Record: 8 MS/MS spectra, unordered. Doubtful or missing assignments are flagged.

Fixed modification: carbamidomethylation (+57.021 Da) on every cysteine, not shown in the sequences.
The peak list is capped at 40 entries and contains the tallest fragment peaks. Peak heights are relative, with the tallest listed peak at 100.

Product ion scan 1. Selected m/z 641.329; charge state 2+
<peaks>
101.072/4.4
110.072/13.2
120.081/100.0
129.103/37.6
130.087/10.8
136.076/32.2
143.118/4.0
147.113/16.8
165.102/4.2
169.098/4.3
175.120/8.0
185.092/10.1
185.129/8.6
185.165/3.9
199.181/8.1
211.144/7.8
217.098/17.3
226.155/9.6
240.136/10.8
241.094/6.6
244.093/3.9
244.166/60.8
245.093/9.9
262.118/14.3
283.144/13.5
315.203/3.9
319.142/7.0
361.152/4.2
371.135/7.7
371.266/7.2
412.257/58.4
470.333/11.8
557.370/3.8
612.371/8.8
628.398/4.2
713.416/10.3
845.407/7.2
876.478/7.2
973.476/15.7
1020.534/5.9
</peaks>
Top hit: FNGSYTTVPAPK
Conf.: 0.99
Also possible: n/a
Organism: Neurospora crassa
Fragment annotation:
<peaks>
101.072/4.4 "n/a"
110.072/13.2 "n/a"
120.081/100.0 "imm. F"
129.103/37.6 "y1-H2O"
130.087/10.8 "y1-NH3"
136.076/32.2 "imm. Y"
143.118/4.0 "n/a"
147.113/16.8 "y1"
165.102/4.2 "n/a"
169.098/4.3 "int. PA"
175.120/8.0 "n/a"
185.092/10.1 "n/a"
185.129/8.6 "n/a"
185.165/3.9 "n/a"
199.181/8.1 "n/a"
211.144/7.8 "n/a"
217.098/17.3 "n/a"
226.155/9.6 "y2-H2O"
240.136/10.8 "n/a"
241.094/6.6 "n/a"
244.093/3.9 "n/a"
244.166/60.8 "y2"
245.093/9.9 "b2-NH3"
262.118/14.3 "b2"
283.144/13.5 "n/a"
315.203/3.9 "y3"
319.142/7.0 "b3"
361.152/4.2 "n/a"
371.135/7.7 "n/a"
371.266/7.2 "n/a"
412.257/58.4 "y4"
470.333/11.8 "n/a"
557.370/3.8 "n/a"
612.371/8.8 "y6"
628.398/4.2 "n/a"
713.416/10.3 "y7"
845.407/7.2 "n/a"
876.478/7.2 "y8"
973.476/15.7 "n/a"
1020.534/5.9 "y10"
</peaks>

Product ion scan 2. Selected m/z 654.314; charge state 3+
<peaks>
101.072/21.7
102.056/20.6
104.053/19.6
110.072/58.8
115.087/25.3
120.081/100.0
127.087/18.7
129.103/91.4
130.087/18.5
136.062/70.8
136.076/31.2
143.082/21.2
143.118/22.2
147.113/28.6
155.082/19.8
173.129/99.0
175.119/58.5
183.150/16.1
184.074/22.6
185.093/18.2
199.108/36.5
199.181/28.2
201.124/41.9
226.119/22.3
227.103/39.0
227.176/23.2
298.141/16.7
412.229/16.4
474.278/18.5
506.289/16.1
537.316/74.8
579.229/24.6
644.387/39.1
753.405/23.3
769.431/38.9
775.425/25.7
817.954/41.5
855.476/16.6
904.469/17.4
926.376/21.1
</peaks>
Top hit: RSS(+79.97)VSPYSLEMGLGNRK
Conf.: 0.35
Also possible: RS(+79.97)SVSPYSLEMGLGNRK 0.30; RSSVS(+79.97)PYSLEMGLGNRK 0.20; none of these 0.15
Organism: Neurospora crassa
Fragment annotation for the first candidate:
<peaks>
101.072/21.7 "n/a"
102.056/20.6 "imm. E"
104.053/19.6 "imm. M"
110.072/58.8 "n/a"
115.087/25.3 "n/a"
120.081/100.0 "n/a"
127.087/18.7 "n/a"
129.103/91.4 "y1-H2O"
130.087/18.5 "y1-NH3"
136.062/70.8 "n/a"
136.076/31.2 "imm. Y"
143.082/21.2 "n/a"
143.118/22.2 "n/a"
147.113/28.6 "y1"
155.082/19.8 "n/a"
173.129/99.0 "n/a"
175.119/58.5 "n/a"
183.150/16.1 "n/a"
184.074/22.6 "n/a"
185.093/18.2 "n/a"
199.108/36.5 "n/a"
199.181/28.2 "n/a"
201.124/41.9 "n/a"
226.119/22.3 "n/a"
227.103/39.0 "n/a"
227.176/23.2 "n/a"
298.141/16.7 "n/a"
412.229/16.4 "b4-H3PO4"
474.278/18.5 "y4"
506.289/16.1 "n/a"
537.316/74.8 "n/a"
579.229/24.6 "b5-H2O"
644.387/39.1 "y6"
753.405/23.3 "n/a"
769.431/38.9 "n/a"
775.425/25.7 "y7"
817.954/41.5 "n/a"
855.476/16.6 "n/a"
904.469/17.4 "y8"
926.376/21.1 "b8-H2O"
</peaks>

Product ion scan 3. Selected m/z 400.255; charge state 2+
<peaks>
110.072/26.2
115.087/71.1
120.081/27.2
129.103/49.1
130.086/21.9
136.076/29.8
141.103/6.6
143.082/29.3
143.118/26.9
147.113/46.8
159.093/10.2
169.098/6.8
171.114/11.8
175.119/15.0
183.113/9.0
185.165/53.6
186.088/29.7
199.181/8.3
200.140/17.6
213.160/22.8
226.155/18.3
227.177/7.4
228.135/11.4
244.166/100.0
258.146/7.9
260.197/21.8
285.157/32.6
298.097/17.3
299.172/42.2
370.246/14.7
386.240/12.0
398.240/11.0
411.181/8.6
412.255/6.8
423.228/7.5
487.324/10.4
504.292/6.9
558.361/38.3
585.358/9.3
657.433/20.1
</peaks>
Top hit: AAVANLLK
Conf.: 0.99
Also possible: n/a
Organism: Neurospora crassa
Fragment annotation:
<peaks>
110.072/26.2 "n/a"
115.087/71.1 "a2"
120.081/27.2 "n/a"
129.103/49.1 "y1-H2O"
130.086/21.9 "y1-NH3"
136.076/29.8 "n/a"
141.103/6.6 "n/a"
143.082/29.3 "b2"
143.118/26.9 "n/a"
147.113/46.8 "y1"
159.093/10.2 "n/a"
169.098/6.8 "n/a"
171.114/11.8 "n/a"
175.119/15.0 "n/a"
183.113/9.0 "n/a"
185.165/53.6 "n/a"
186.088/29.7 "n/a"
199.181/8.3 "n/a"
200.140/17.6 "n/a"
213.160/22.8 "n/a"
226.155/18.3 "n/a"
227.177/7.4 "n/a"
228.135/11.4 "n/a"
244.166/100.0 "y4²⁺"
258.146/7.9 "n/a"
260.197/21.8 "y2"
285.157/32.6 "int. VAN"
298.097/17.3 "n/a"
299.172/42.2 "int. ANL"
370.246/14.7 "n/a"
386.240/12.0 "n/a"
398.240/11.0 "int. VANL"
411.181/8.6 "n/a"
412.255/6.8 "int. ANLL"
423.228/7.5 "n/a"
487.324/10.4 "y4"
504.292/6.9 "n/a"
558.361/38.3 "y5"
585.358/9.3 "n/a"
657.433/20.1 "y6"
</peaks>

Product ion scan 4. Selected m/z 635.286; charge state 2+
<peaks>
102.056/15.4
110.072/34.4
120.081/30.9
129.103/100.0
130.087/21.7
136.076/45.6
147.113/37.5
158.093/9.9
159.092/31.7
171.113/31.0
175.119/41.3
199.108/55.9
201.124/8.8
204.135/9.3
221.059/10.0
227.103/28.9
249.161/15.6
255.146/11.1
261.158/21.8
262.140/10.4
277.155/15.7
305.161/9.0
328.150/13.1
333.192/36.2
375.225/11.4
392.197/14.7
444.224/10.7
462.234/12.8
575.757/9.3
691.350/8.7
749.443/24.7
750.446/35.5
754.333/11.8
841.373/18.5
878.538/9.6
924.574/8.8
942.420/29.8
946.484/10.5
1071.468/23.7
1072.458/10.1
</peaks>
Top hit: TPETSYEEWK
Conf.: 0.99
Also possible: n/a
Organism: Neurospora crassa
Fragment annotation:
<peaks>
102.056/15.4 "imm. E"
110.072/34.4 "n/a"
120.081/30.9 "n/a"
129.103/100.0 "y1-H2O"
130.087/21.7 "y1-NH3"
136.076/45.6 "imm. Y"
147.113/37.5 "y1"
158.093/9.9 "n/a"
159.092/31.7 "imm. W"
171.113/31.0 "a2"
175.119/41.3 "n/a"
199.108/55.9 "b2"
201.124/8.8 "n/a"
204.135/9.3 "n/a"
221.059/10.0 "n/a"
227.103/28.9 "int. PE"
249.161/15.6 "n/a"
255.146/11.1 "n/a"
261.158/21.8 "n/a"
262.140/10.4 "n/a"
277.155/15.7 "n/a"
305.161/9.0 "n/a"
328.150/13.1 "b3"
333.192/36.2 "y2"
375.225/11.4 "n/a"
392.197/14.7 "n/a"
444.224/10.7 "y3-H2O"
462.234/12.8 "y3"
575.757/9.3 "y9-H2O²⁺"
691.350/8.7 "n/a"
749.443/24.7 "n/a"
750.446/35.5 "n/a"
754.333/11.8 "y5"
841.373/18.5 "y6"
878.538/9.6 "n/a"
924.574/8.8 "n/a"
942.420/29.8 "y7"
946.484/10.5 "n/a"
1071.468/23.7 "y8"
1072.458/10.1 "n/a"
</peaks>

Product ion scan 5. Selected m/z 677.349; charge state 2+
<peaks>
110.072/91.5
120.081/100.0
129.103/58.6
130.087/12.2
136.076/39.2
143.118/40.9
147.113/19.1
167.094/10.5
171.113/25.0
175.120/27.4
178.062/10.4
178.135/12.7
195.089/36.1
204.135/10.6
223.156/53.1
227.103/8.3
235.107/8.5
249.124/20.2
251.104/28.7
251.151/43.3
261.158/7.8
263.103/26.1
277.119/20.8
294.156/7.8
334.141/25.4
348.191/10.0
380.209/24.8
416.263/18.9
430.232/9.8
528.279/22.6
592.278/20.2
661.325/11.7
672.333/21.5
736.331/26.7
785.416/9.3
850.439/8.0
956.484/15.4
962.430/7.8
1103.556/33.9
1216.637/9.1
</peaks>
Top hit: HLFYYVDQLR
Conf.: 0.99
Also possible: n/a
Organism: Neurospora crassa
Fragment annotation:
<peaks>
110.072/91.5 "imm. H"
120.081/100.0 "imm. F"
129.103/58.6 "n/a"
130.087/12.2 "n/a"
136.076/39.2 "imm. Y"
143.118/40.9 "n/a"
147.113/19.1 "n/a"
167.094/10.5 "n/a"
171.113/25.0 "n/a"
175.120/27.4 "y1"
178.062/10.4 "n/a"
178.135/12.7 "n/a"
195.089/36.1 "n/a"
204.135/10.6 "n/a"
223.156/53.1 "a2"
227.103/8.3 "n/a"
235.107/8.5 "n/a"
249.124/20.2 "n/a"
251.104/28.7 "n/a"
251.151/43.3 "b2"
261.158/7.8 "n/a"
263.103/26.1 "n/a"
277.119/20.8 "n/a"
294.156/7.8 "n/a"
334.141/25.4 "n/a"
348.191/10.0 "n/a"
380.209/24.8 "b3-H2O"
416.263/18.9 "y3"
430.232/9.8 "n/a"
528.279/22.6 "n/a"
592.278/20.2 "n/a"
661.325/11.7 "n/a"
672.333/21.5 "n/a"
736.331/26.7 "n/a"
785.416/9.3 "n/a"
850.439/8.0 "n/a"
956.484/15.4 "y7"
962.430/7.8 "n/a"
1103.556/33.9 "y8"
1216.637/9.1 "y9"
</peaks>

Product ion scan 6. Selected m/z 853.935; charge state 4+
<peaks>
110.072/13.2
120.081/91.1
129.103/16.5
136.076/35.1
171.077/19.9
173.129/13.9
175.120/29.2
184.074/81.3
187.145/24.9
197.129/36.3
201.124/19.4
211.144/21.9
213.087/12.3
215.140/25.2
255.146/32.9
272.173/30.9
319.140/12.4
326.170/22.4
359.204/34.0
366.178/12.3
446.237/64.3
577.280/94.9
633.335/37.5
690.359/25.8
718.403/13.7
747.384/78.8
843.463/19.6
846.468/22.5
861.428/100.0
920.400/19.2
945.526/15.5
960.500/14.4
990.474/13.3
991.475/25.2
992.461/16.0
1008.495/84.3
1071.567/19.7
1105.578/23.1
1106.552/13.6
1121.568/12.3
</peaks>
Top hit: ITETCSEVIDPAVHLDPLITSLFNGLMSSPR
Conf.: 0.90
Also possible: n/a
Organism: Neurospora crassa
Fragment annotation:
<peaks>
110.072/13.2 "imm. H"
120.081/91.1 "imm. F"
129.103/16.5 "n/a"
136.076/35.1 "n/a"
171.077/19.9 "n/a"
173.129/13.9 "int. SL-CO"
175.120/29.2 "y1"
184.074/81.3 "n/a"
187.145/24.9 "a2"
197.129/36.3 "b2-H2O"
201.124/19.4 "int. SL"
211.144/21.9 "int. PL"
213.087/12.3 "int. DP"
215.140/25.2 "b2"
255.146/32.9 "y2-NH3"
272.173/30.9 "y2"
319.140/12.4 "int. FNG"
326.170/22.4 "b3-H2O"
359.204/34.0 "y3"
366.178/12.3 "int. HLD"
446.237/64.3 "y4"
577.280/94.9 "y5"
633.335/37.5 "int. PAVHLD"
690.359/25.8 "y6"
718.403/13.7 "n/a"
747.384/78.8 "y7"
843.463/19.6 "n/a"
846.468/22.5 "n/a"
861.428/100.0 "y8"
920.400/19.2 "b8"
945.526/15.5 "n/a"
960.500/14.4 "n/a"
990.474/13.3 "y9-H2O"
991.475/25.2 "y9-NH3"
992.461/16.0 "n/a"
1008.495/84.3 "y9"
1071.567/19.7 "n/a"
1105.578/23.1 "n/a"
1106.552/13.6 "n/a"
1121.568/12.3 "y10"
</peaks>

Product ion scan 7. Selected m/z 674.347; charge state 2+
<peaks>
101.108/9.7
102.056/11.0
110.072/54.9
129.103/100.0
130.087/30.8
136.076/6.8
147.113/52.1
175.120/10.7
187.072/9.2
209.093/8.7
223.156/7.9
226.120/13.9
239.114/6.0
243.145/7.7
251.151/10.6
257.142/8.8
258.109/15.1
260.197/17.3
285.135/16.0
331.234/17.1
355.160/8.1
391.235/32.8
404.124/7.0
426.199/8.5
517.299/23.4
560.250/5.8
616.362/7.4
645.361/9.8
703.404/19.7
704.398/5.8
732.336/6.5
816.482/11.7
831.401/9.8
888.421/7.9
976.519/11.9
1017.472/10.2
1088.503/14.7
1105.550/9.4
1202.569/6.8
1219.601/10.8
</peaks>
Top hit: KNECLSVGEAIK
Conf.: 0.99
Also possible: n/a
Organism: Neurospora crassa
Fragment annotation:
<peaks>
101.108/9.7 "a1"
102.056/11.0 "imm. E"
110.072/54.9 "n/a"
129.103/100.0 "y1-H2O"
130.087/30.8 "y1-NH3"
136.076/6.8 "n/a"
147.113/52.1 "y1"
175.120/10.7 "n/a"
187.072/9.2 "int. GE"
209.093/8.7 "n/a"
223.156/7.9 "n/a"
226.120/13.9 "b2-NH3"
239.114/6.0 "n/a"
243.145/7.7 "b2"
251.151/10.6 "n/a"
257.142/8.8 "n/a"
258.109/15.1 "int. GEA"
260.197/17.3 "y2"
285.135/16.0 "n/a"
331.234/17.1 "y3"
355.160/8.1 "b3-NH3"
391.235/32.8 "n/a"
404.124/7.0 "int. NEC"
426.199/8.5 "n/a"
517.299/23.4 "y5"
560.250/5.8 "n/a"
616.362/7.4 "y6"
645.361/9.8 "n/a"
703.404/19.7 "y7"
704.398/5.8 "n/a"
732.336/6.5 "b6"
816.482/11.7 "y8"
831.401/9.8 "b7"
888.421/7.9 "b8"
976.519/11.9 "y9"
1017.472/10.2 "b9"
1088.503/14.7 "b10"
1105.550/9.4 "y10"
1202.569/6.8 "y11-NH3"
1219.601/10.8 "y11"
</peaks>

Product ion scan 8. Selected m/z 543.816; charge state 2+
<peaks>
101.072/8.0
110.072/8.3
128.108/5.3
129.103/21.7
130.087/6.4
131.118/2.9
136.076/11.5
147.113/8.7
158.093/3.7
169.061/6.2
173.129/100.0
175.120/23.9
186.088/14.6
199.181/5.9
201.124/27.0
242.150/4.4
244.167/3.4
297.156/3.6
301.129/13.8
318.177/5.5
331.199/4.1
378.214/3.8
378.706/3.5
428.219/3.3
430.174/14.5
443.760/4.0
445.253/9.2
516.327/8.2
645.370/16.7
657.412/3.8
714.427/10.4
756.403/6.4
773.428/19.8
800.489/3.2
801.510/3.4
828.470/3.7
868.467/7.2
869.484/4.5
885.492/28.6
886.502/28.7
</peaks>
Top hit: SLLQENVKR
Conf.: 0.99
Also possible: n/a
Organism: Neurospora crassa
Fragment annotation:
<peaks>
101.072/8.0 "imm. Q"
110.072/8.3 "n/a"
128.108/5.3 "n/a"
129.103/21.7 "n/a"
130.087/6.4 "n/a"
131.118/2.9 "n/a"
136.076/11.5 "n/a"
147.113/8.7 "n/a"
158.093/3.7 "y1-NH3"
169.061/6.2 "n/a"
173.129/100.0 "a2"
175.120/23.9 "y1"
186.088/14.6 "n/a"
199.181/5.9 "n/a"
201.124/27.0 "b2"
242.150/4.4 "int. LQ"
244.167/3.4 "n/a"
297.156/3.6 "n/a"
301.129/13.8 "n/a"
318.177/5.5 "n/a"
331.199/4.1 "n/a"
378.214/3.8 "y6-H2O²⁺"
378.706/3.5 "y6-NH3²⁺"
428.219/3.3 "n/a"
430.174/14.5 "n/a"
443.760/4.0 "y7²⁺"
445.253/9.2 "n/a"
516.327/8.2 "y4"
645.370/16.7 "y5"
657.412/3.8 "n/a"
714.427/10.4 "n/a"
756.403/6.4 "y6-NH3"
773.428/19.8 "y6"
800.489/3.2 "n/a"
801.510/3.4 "n/a"
828.470/3.7 "n/a"
868.467/7.2 "n/a"
869.484/4.5 "y7-NH3"
885.492/28.6 "n/a"
886.502/28.7 "n/a"
</peaks>

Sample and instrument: The sample is from Neurospora crassa. The proteins were cleaved with trypsin. The instrument was Q Exactive.